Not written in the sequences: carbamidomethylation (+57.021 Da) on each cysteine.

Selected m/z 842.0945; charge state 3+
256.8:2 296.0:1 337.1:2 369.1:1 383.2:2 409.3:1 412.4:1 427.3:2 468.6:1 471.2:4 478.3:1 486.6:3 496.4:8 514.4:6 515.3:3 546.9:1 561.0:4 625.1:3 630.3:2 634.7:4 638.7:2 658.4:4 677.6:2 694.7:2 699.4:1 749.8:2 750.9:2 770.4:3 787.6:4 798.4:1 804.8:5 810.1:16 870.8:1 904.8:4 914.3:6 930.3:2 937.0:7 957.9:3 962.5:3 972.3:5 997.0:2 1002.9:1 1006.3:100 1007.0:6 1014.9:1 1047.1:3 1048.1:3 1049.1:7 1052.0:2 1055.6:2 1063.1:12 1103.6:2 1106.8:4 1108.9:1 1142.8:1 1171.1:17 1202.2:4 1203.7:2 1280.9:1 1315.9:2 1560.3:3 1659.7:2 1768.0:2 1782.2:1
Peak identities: 471.2 = y4, 972.3 = y8, 486.6 = y8++, 658.4 = y11++ +IVM, 1006.3 = y18++, 904.8 = y16-H2O++, 997.0 = y18-H2O++
Ranked matches:
1. SPESLPSPAVEDIVMEWEGKVPK (fairly high, 90%)
PTMs: none; Monoisotopic mass: 2523.2567 Da; Mass error: +2.0 ppm; Share of listed intensity explained: 39%; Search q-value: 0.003; From protein: Microtubule associated protein 1A (MAP1A, A0A3Q1M9Z4); Protein positions: 1558-1580; Measured neutral mass: 2523.262 Da; Order not fixed by the main ion series: S1-L5, P6-D12, I13-M15, E16-G19, K20-K23

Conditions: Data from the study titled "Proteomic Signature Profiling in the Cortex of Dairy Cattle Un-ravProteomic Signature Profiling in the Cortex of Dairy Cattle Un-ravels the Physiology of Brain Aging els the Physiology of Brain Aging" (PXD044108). Sampled organism(s): Bos taurus. Recorded for this sample: material: brain cortex; health: healthy; treatment: adult (7-12 years). Enzyme used for proteolysis: trypsin. Run on LTQ Orbitrap, fragmented with CID. Fragment m/z values are accurate only to about 0.5.